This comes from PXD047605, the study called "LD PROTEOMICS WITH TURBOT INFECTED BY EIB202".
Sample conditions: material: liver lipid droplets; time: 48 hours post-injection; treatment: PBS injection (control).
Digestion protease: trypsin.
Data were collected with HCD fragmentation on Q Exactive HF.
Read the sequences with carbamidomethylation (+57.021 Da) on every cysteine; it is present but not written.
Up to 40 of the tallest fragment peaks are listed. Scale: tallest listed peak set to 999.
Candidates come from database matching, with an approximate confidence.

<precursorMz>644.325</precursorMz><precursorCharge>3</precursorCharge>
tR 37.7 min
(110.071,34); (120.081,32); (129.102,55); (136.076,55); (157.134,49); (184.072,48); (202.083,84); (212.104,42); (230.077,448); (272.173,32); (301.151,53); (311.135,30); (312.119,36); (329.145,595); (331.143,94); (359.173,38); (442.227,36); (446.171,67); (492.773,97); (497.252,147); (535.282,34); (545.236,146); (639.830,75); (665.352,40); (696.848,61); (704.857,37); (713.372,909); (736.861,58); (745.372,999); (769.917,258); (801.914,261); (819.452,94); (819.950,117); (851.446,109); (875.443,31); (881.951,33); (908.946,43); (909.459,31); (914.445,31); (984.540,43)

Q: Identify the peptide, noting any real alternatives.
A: NDVLPNFM(ox)PAPQYRPR, probability 0.99

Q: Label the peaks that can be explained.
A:
- y12²⁺, 745.372
- y12-CH4SO²⁺, 713.372
- b3, 329.145
- b2, 230.077
- y13²⁺, 801.914
- y13-CH4SO²⁺, 769.917
- y14-CH4SO²⁺ M+1, 819.950
- y14²⁺, 851.446
- y8²⁺, 492.773
- y14-CH4SO²⁺, 819.452
- a2, 202.083
- y10²⁺, 639.830
- y11²⁺, 696.848
- y12-NH3²⁺, 736.861
- imm. Y, 136.076
- a3, 301.151
- y8, 984.540
- int. PN, 212.104
- int. PNF, 359.173
- b3-NH3, 312.119
- b4, 442.227
- imm. F, 120.081
- y2, 272.173
- b3-H2O, 311.135